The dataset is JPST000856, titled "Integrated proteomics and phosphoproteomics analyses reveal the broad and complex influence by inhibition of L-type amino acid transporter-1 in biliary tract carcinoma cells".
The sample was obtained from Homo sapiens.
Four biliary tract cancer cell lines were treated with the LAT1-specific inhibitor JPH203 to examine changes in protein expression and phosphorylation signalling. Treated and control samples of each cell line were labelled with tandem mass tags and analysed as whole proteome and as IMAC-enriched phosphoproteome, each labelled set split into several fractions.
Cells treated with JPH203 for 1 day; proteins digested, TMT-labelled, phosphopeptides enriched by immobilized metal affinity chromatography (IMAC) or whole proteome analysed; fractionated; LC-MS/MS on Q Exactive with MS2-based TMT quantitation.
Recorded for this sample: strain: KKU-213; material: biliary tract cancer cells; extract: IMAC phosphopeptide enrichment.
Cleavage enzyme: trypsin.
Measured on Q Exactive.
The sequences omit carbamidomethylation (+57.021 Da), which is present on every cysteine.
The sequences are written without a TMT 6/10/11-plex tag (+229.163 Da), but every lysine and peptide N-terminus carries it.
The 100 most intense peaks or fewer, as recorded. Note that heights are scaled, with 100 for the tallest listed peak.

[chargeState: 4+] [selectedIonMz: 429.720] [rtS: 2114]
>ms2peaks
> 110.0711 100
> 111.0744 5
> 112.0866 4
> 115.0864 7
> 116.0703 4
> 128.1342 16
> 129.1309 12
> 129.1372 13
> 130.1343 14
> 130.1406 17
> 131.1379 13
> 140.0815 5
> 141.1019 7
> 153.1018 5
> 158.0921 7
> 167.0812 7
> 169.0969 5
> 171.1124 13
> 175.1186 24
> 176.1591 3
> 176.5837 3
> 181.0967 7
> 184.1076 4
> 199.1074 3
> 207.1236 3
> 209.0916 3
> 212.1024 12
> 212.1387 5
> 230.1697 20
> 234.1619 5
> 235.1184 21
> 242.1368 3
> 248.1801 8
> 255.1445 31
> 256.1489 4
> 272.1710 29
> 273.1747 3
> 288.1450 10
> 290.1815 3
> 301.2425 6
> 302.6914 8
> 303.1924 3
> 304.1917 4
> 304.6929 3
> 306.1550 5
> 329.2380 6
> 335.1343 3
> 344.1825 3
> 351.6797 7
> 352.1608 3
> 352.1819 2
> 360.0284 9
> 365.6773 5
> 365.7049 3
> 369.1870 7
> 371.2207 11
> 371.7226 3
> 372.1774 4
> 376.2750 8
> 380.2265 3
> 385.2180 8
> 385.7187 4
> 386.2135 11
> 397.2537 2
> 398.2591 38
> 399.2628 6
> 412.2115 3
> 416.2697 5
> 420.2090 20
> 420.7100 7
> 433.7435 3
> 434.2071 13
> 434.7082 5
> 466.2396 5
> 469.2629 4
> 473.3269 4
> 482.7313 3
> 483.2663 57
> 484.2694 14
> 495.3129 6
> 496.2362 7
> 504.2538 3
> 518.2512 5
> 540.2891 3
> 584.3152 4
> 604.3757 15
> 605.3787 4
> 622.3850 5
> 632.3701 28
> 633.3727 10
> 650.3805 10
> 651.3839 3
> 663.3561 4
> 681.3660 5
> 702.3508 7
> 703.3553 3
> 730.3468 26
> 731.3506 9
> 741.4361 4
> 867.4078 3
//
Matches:
  VS[+79.9663]PHHPAPTPNPR (99%)
Monoisotopic mass: 1714.8507 Da
Matched intensity: 76%
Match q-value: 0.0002
Organism: Homo sapiens
Order not shown by the fragments: P3-H4
Ion assignments:
y1: 175.1186
y2: 272.1710
y3: 386.2135
y4: 483.2663
y4^2: 242.1368
y5: 584.3152
y6: 681.3660
b1: 329.2380
b2: 496.2362
b4: 730.3468
b4^2: 365.6773
b5: 867.4078
b5^2: 434.2071
b6^2: 482.7313
b7^2: 518.2512
y1-NH3: 158.0921
y2-NH3: 255.1445
y3-NH3: 369.1870
y4-NH3: 466.2396
y6-H2O: 663.3561
b2-H3PO4: 398.2591
b3-H3PO4: 495.3129
b4-H3PO4: 632.3701
b5-H3PO4^2: 385.2180
b6-H3PO4^2: 433.7435
b7-H3PO4^2: 469.2629
a1: 301.2425
a4: 702.3508
internal PA-CO: 141.1019
internal PA: 169.0969
internal PT-CO: 171.1124
internal PT-H2O: 181.0967
internal PN-CO: 184.1076
internal PT: 199.1074
internal PH-CO: 207.1236
internal PN: 212.1024
internal PH: 235.1184
internal HPA: 306.1550
internal PHH: 372.1774
imm(H): 110.0711
imm(R-NH3): 112.0866
intact tag: 230.1697
reporter ion: 128.1342
reporter ion: 129.1309
reporter ion: 129.1372
reporter ion: 130.1343
reporter ion: 130.1406
reporter ion: 131.1379
imm(H) isotope: 111.0744
y2-NH3 isotope: 256.1489
y2 isotope: 273.1747
b5-H3PO4^2 isotope: 385.7187
b2-H3PO4 isotope: 399.2628
b5^2 isotope: 434.7082
y4 isotope: 484.2694
b4-H3PO4 isotope: 633.3727
a4 isotope: 703.3553
b4 isotope: 731.3506